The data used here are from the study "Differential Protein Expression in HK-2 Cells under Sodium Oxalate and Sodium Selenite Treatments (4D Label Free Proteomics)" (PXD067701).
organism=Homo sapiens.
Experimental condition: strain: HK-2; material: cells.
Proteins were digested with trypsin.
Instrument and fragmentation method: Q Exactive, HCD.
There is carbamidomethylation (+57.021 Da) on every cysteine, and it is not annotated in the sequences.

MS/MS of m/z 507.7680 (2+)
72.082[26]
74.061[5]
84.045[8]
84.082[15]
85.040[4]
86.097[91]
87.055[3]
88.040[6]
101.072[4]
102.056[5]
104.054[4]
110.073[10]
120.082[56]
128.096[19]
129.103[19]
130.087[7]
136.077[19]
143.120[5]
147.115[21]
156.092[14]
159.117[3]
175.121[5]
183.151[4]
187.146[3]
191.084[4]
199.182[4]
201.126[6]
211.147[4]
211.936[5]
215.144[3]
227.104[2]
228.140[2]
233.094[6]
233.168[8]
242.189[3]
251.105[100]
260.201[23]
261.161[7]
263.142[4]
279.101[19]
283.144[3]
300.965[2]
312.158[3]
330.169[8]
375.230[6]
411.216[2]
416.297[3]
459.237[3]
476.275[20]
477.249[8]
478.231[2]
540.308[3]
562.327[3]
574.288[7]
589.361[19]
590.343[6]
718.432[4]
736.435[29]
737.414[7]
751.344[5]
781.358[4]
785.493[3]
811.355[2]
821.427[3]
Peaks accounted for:
- 74.061: imm. T
- 84.082: imm. K-NH3
- 86.097: imm. L/I
- 88.040: a(1)
- 120.082: imm. F
- 129.103: y(1)-H2O
- 130.087: y(1)-NH3
- 136.077: imm. Y
- 147.115: y(1)
- 187.146: internal LT-CO
- 215.144: internal LT
- 242.189: y(2)-H2O
- 251.105: a(2)
- 260.201: y(2)
- 279.101: b(2)
- 312.158: internal LTD-H2O
- 330.169: internal LTD
- 375.230: y(3)
- 476.275: y(4)
- 589.361: y(5)
- 718.432: y(6)-H2O
- 736.435: y(6)
Best candidate: DYFLTDLK, 99%
PTMs: none | Elemental formula: C48H71N9O15 | Theoretical neutral mass: 1013.5070 Da | Precursor mass error: +14.3 ppm | Share of listed intensity explained: 67% | Cleavages seen: 6 of 7 | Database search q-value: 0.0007 | Organism: Homo sapiens | Cleavage: one end was not made by the enzyme | Order taken from the database: D1-Y2